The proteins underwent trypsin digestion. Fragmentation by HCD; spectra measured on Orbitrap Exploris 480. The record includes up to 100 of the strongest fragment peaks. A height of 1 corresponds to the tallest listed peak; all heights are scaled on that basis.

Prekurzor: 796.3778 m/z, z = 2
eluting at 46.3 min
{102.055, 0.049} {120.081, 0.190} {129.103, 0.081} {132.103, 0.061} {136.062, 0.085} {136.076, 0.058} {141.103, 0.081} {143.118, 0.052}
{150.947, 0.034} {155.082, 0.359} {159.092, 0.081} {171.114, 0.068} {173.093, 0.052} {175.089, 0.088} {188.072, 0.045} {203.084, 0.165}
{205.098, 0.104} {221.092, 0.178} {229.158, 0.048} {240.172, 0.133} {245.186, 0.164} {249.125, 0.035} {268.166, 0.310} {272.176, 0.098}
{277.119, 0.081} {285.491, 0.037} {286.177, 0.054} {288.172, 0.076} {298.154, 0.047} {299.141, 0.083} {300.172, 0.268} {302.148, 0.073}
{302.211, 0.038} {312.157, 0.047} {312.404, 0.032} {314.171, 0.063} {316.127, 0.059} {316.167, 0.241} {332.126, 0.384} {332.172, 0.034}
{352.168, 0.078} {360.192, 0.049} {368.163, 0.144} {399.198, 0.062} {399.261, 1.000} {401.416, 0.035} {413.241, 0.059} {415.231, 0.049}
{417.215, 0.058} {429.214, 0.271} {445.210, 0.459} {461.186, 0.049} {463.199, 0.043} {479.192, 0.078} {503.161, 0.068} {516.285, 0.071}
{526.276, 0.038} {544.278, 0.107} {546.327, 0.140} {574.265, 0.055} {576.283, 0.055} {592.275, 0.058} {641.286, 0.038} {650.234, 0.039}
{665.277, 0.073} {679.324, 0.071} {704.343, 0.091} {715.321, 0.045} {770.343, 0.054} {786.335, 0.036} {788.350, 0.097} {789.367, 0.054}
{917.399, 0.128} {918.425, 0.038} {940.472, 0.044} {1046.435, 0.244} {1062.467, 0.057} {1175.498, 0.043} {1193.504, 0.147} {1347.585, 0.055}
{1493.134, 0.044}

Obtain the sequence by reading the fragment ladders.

From precursor m/z 796.3778 and charge 2+, the neutral mass comes to 1590.741 Da.

Series: y; read from: C-terminus; start: water plus a proton (19.018):
y1 132.103: +113.085 = L/I
y2 245.186: +113.083 = L/I
y3 302.211: +57.025 = G
y4 399.261: +97.050 = P
y5 546.327: +147.066 = F
Last y ion to whole peptide (MH+): 1045.42 = a gap that this step does not resolve

Start at 1.007 (a proton) and follow the b series from the N-terminus:
b2 203.084: +202.077 = a gap consistent with A + M, or C + V, or D + S, or T + T
b3 332.126: +129.042 = E
b4 445.210: +113.084 = L/I
b5 544.278: +99.068 = V
b7 788.350: +244.072 = a gap consistent with D + E, or M(+15.99) + P
b8 917.399: +129.049 = E
b9 1046.435: +129.036 = E
b10 1193.504: +147.069 = F
b12 1347.585: +154.081 = a gap consistent with G + P
Last b -> MH+ - H2O (whole peptide): 226.15 = maybe L/I + L/I

That gives [202.077]ELV[244.072]EEFPGLL; these steps do not settle the rest. L stands for leucine or isoleucine, which have the same mass.

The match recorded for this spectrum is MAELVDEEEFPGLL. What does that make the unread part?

202.077 = MA (calculated 202.078)
244.072 = DE (calculated 244.070)
Calculated mass 1590.749 Da; observed 1590.741 Da.

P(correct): 90%
Peaks accounted for: 399.261 [y4]; 445.210 [b4]; 332.126 [b3]; 155.082 [int PG]; 268.166 [int PGL]; 1046.435 [b9]; 120.081 [imm. F]; 203.084 [b2]; 245.186 [y2]; 1193.504 [b10]; 546.327 [y5]; 917.399 [b8]; 544.278 [b5]; 788.350 [b7]; 175.089 [a2]; 277.119 [int EF]; 302.148 [int FPG]; 516.285 [a5]; 171.114 [int GL]; 503.161 [int DEEE]; 314.171 [int AEL]; 132.103 [y1]; 413.241 [int AELV]; 417.215 [a4]; 1347.585 [b12]; 770.343 [b7-H2O]; 143.118 [int GL-CO]; 415.231 [int FPGL]; 102.055 [imm. E]; 1175.498 [b10-H2O]; 302.211 [y3]; 526.276 [b5-H2O]; 641.286 [b6-H2O]; 249.125 [int EF-CO]